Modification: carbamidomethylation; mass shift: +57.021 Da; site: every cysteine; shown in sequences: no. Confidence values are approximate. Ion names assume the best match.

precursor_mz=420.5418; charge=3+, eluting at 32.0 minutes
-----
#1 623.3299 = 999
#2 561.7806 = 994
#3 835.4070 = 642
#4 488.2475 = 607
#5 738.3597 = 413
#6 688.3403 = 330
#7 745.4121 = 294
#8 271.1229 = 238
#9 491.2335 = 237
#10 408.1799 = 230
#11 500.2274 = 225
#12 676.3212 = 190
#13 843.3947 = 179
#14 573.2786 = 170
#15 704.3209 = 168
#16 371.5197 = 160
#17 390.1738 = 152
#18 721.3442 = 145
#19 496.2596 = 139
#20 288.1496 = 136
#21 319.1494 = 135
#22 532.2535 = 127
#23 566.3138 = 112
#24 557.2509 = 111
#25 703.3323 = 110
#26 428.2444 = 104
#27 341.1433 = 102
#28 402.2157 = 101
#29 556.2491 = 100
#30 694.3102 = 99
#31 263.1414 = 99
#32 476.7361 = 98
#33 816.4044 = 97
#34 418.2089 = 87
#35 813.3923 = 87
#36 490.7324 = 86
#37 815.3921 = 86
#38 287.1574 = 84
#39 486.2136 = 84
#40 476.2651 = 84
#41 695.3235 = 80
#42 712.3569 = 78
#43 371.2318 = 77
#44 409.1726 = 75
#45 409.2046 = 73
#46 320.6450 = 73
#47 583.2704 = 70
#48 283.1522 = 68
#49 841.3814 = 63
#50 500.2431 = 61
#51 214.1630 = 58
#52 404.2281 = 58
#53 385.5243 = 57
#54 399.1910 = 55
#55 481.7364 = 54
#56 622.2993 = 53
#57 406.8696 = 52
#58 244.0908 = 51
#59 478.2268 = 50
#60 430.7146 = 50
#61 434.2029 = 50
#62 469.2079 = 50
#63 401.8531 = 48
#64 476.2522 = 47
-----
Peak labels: 263.1414 -> y2; 288.1496 -> int. MR; 319.1494 -> b5++; 402.2157 -> y3-NH3; 408.1799 -> b3-NH3; 409.2046 -> y7-H2O++; 418.2089 -> y7++; 490.7324 -> b8-NH3++; 496.2596 -> y8++; 500.2274 -> int. MRPD; 561.7806 -> y9++; 566.3138 -> y4; 573.2786 -> int. PDGFR; 623.3299 -> y5; 694.3102 -> b6; 738.3597 -> y6; 835.4070 -> y7; 841.3814 -> b7
Best candidate: HMRPDGFRPF - high, 99%
PTMs: none
Elemental formula: C57H82N18O13S
Calculated mass: 1258.6029 Da
Mass error: +0.5 ppm
Matched intensity: 48%
Bonds covered: 8 of 9
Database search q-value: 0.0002
Neutral mass: 1258.604 Da
Termini: one end was not made by the enzyme

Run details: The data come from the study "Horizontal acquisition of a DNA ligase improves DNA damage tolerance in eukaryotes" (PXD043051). Sampled organism(s): Adineta vaga. Digestion of the proteins employed trypsin. Data were collected on timsTOF Pro.